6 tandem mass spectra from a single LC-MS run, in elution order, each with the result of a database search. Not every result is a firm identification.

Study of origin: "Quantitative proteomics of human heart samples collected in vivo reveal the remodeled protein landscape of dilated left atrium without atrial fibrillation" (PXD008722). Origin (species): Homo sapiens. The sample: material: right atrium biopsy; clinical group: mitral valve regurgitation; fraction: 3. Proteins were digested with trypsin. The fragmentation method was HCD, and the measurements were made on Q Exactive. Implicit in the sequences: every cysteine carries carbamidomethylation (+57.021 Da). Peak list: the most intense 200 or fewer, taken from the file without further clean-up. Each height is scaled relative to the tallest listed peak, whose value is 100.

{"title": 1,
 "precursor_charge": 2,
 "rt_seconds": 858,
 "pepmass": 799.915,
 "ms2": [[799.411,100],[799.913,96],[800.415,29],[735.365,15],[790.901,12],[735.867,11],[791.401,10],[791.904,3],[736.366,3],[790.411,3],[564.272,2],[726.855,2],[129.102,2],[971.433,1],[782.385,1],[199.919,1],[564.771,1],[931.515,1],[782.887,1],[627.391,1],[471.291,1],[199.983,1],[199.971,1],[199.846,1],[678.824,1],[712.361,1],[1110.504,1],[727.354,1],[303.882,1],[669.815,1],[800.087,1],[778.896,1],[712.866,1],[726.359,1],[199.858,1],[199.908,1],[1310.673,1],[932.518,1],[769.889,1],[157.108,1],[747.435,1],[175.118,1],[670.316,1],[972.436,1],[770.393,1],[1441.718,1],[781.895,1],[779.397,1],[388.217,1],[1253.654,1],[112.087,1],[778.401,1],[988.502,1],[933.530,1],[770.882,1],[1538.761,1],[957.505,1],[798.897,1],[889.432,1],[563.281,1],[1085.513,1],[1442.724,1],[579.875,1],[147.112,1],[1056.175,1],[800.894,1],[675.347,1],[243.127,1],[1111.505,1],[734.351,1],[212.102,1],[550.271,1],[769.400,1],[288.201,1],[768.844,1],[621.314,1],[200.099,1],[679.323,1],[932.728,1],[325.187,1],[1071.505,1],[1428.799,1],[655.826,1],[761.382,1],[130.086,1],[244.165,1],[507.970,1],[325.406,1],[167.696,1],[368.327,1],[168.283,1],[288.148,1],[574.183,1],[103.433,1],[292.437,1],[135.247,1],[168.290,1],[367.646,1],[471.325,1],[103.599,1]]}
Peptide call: no confident match

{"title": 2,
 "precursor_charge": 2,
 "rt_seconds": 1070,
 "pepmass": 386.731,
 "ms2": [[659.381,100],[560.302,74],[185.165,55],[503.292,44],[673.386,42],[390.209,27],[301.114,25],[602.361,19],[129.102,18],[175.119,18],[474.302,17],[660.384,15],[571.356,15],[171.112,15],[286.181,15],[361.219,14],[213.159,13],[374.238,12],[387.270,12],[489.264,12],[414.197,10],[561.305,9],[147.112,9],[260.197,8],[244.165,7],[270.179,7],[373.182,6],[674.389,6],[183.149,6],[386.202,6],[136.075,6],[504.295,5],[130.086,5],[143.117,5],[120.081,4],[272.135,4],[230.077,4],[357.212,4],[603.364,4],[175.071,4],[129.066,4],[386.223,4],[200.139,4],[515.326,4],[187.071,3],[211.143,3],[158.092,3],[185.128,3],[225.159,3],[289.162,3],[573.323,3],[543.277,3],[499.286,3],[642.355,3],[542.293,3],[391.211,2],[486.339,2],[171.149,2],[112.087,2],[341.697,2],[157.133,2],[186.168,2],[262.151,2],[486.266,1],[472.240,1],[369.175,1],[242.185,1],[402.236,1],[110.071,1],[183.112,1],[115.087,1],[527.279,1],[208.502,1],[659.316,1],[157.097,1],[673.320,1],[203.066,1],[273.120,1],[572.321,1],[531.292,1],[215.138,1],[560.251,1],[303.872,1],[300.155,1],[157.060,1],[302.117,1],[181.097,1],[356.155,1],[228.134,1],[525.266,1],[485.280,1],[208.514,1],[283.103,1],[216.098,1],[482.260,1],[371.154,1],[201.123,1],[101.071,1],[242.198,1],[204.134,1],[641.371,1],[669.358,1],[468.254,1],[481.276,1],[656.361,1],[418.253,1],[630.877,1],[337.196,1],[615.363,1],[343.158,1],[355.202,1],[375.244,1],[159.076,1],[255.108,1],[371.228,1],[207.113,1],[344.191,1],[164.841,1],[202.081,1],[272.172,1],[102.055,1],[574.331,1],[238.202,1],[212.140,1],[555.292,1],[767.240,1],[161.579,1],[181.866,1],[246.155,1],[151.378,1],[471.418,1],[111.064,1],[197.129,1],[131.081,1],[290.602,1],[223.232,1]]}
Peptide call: VLADNLK 98%
Modifications: none | Monoisotopic mass: 771.4491 Da | Bond coverage: 6 of 6
Explained peaks: y1-18 at 129.102; y1-17 at 130.086; y1 at 147.112; a2 at 185.165; a2 M+1 at 186.168; b2 at 213.159; y2-18 at 242.185; y2 at 260.197; int(LAD) at 300.155; int(ADN) at 301.114; int(ADN) M+1 at 302.117; y6^2 at 337.196; int(DNL) at 343.158; y3-17 at 357.212; y3 at 374.238; y3 M+1 at 375.244; int(LADN) at 414.197; y4-17 at 472.240; y4 at 489.264; y5-18 at 542.293; y5-17 at 543.277; y5 at 560.302; y5 M+1 at 561.305; y6-17 at 656.361; y6 at 673.386; y6 M+1 at 674.389

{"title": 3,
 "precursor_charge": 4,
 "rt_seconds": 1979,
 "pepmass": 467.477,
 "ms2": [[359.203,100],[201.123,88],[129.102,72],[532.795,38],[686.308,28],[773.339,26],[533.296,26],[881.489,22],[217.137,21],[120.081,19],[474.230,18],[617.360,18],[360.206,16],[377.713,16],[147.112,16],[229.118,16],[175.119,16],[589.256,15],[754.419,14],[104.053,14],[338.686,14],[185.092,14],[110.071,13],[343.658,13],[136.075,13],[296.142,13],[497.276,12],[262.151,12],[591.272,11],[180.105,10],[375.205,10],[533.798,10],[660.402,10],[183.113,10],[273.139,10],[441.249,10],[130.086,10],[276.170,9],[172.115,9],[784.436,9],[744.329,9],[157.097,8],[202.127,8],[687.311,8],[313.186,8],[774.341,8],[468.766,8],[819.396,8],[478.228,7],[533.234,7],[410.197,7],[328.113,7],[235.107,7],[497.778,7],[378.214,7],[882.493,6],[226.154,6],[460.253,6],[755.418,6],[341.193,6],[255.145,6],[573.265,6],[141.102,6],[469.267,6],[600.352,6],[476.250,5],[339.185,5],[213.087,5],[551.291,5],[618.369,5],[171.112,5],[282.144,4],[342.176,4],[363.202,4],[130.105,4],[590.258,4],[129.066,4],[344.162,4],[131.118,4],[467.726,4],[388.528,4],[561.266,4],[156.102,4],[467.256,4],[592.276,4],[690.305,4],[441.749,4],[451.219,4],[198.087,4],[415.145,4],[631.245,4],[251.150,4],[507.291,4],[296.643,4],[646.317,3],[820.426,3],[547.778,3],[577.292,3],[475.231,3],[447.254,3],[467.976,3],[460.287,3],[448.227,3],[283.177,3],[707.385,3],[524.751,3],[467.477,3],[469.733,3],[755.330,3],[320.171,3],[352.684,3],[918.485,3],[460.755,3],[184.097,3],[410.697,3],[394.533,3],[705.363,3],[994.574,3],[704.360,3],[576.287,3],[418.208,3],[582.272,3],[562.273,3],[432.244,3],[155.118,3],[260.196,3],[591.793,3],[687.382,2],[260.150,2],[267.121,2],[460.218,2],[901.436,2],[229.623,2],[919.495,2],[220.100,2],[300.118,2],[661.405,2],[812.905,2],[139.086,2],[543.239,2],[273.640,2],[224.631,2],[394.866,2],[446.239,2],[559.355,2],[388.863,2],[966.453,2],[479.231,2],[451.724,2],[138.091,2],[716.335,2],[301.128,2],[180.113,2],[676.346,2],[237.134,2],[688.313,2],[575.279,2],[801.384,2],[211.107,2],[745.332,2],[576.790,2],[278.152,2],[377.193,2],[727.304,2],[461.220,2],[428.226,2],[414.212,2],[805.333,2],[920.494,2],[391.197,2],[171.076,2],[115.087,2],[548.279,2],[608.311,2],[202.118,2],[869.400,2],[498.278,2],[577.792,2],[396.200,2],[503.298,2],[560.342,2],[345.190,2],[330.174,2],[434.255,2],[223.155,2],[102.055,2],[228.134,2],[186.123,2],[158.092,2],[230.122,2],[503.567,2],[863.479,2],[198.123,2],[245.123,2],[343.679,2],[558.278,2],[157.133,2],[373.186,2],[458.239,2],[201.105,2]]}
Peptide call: no reliable match

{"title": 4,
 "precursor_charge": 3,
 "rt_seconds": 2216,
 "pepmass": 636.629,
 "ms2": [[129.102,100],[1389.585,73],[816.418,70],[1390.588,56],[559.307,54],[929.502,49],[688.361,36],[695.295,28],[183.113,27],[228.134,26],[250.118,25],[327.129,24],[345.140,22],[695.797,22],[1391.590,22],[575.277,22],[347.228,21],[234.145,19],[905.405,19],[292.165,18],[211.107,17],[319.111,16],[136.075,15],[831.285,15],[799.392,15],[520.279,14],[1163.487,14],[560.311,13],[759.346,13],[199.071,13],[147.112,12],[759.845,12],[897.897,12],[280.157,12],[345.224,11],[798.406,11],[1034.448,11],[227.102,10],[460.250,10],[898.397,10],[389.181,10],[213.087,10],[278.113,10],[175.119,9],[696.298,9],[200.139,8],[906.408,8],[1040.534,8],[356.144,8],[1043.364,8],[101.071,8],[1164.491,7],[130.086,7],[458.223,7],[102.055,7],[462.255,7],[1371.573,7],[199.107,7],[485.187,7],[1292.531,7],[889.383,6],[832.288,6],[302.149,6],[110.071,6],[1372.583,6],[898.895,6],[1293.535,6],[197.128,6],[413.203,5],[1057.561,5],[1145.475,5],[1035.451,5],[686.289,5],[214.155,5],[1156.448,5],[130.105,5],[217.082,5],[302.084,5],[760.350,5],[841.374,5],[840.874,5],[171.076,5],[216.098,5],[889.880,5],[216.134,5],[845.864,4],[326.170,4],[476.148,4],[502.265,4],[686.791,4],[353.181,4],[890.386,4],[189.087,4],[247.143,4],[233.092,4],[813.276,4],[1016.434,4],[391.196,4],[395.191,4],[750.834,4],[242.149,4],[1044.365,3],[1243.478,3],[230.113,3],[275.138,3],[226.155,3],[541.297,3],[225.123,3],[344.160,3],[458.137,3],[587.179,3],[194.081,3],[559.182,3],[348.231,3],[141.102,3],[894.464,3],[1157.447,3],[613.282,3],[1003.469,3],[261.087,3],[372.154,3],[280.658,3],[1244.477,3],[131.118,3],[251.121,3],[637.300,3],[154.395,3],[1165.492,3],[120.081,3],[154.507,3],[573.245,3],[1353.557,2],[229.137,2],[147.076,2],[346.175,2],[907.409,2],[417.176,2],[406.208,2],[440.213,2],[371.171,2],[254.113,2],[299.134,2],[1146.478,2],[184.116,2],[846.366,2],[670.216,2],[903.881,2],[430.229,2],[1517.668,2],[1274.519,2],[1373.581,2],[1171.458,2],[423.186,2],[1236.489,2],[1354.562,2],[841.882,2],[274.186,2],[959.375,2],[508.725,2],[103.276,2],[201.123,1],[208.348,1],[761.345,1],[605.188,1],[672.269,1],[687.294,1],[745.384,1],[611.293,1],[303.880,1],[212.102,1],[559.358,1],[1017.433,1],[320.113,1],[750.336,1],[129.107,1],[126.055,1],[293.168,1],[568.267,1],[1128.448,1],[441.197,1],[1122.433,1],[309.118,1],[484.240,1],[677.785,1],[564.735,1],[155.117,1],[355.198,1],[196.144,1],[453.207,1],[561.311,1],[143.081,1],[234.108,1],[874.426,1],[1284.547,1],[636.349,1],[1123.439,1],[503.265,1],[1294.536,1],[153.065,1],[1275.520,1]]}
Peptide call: not identified

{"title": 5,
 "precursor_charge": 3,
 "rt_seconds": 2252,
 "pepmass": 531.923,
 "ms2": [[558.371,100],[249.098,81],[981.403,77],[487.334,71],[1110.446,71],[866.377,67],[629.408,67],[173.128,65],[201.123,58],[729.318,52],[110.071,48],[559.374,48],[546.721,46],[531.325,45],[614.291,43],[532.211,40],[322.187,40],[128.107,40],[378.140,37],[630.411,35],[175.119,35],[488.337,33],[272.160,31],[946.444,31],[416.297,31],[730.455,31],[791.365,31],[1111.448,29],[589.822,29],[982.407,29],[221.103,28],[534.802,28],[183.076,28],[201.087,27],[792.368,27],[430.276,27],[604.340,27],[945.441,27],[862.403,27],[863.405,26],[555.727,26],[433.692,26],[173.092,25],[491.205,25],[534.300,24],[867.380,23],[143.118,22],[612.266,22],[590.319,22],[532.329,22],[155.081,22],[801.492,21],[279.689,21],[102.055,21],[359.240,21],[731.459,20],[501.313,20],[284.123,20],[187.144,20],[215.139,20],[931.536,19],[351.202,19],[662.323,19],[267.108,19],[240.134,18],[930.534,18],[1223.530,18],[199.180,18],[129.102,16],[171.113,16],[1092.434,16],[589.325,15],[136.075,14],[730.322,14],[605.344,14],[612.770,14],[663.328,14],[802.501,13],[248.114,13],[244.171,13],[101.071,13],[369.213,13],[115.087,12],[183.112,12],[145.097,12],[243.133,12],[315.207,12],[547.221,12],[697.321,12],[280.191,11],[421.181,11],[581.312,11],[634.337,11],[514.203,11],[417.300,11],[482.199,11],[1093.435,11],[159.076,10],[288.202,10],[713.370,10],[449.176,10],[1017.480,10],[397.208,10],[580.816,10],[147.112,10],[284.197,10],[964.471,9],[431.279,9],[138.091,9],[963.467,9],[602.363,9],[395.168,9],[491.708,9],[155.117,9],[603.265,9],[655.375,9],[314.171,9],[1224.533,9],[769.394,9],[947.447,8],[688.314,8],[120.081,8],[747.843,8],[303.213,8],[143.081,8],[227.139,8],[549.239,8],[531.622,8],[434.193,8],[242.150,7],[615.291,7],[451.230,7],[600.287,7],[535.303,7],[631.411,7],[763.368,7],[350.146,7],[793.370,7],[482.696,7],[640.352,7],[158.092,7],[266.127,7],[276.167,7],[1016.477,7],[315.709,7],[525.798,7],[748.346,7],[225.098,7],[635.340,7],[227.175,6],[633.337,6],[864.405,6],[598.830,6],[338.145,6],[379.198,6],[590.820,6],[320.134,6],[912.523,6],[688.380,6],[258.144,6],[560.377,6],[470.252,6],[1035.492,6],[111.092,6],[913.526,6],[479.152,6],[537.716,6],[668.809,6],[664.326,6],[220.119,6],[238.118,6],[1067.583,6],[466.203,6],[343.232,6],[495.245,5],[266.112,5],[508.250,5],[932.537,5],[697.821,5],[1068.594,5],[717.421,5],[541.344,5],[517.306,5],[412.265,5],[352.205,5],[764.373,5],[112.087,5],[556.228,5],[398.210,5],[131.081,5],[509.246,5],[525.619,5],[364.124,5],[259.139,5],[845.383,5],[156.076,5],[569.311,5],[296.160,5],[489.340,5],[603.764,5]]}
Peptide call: none found

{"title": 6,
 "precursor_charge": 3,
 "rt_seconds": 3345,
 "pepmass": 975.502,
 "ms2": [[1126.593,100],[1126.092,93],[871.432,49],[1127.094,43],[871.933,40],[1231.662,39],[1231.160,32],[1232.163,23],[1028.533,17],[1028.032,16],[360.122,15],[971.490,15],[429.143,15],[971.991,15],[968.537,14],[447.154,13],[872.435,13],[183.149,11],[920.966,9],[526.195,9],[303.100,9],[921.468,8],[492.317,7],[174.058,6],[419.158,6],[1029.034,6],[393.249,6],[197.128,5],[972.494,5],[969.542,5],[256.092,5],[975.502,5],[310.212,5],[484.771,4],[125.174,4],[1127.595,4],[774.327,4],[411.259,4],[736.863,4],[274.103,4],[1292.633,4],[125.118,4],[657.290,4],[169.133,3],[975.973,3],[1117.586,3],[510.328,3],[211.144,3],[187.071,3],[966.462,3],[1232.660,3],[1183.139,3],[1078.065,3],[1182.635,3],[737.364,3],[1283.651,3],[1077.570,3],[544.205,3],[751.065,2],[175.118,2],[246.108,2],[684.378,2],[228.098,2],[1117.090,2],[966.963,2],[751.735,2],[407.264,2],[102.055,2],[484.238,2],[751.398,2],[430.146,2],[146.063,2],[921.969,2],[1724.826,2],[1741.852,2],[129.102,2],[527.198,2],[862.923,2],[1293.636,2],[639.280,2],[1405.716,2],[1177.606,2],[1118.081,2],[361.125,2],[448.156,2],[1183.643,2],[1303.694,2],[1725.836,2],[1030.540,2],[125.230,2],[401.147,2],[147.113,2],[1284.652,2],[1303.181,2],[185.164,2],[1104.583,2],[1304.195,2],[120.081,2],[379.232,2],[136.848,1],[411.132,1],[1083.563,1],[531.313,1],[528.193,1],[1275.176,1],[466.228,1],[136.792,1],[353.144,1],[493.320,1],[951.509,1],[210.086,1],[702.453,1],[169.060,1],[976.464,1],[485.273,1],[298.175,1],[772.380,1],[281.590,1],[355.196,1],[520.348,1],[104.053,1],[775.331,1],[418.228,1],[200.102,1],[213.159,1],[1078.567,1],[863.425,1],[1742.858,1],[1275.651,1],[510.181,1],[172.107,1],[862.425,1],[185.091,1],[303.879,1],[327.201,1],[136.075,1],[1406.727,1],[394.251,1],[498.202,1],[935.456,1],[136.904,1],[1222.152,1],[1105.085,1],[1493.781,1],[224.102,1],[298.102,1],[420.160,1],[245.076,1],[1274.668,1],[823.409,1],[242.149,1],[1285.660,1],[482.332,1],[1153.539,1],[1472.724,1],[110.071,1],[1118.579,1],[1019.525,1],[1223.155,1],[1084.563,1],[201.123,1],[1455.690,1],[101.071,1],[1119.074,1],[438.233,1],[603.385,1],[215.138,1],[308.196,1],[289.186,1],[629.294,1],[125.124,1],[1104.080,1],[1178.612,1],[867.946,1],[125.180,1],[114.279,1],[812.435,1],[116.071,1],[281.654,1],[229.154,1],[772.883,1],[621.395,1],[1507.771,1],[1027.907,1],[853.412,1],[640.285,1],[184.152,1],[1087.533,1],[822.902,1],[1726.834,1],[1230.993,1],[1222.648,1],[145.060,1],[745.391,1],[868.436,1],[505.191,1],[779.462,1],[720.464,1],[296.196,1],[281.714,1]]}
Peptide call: no confident match
Some peaks fit a peptide that may have been co-isolated: QADETLDFEEQILEAAK (2+, m/z 975.47): y1 at 147.113; b2 at 200.102; y3 at 289.186; y4 at 418.228; y5 at 531.313; y9 at 1030.540; y10 at 1177.606; y11 at 1292.633; y12 at 1405.716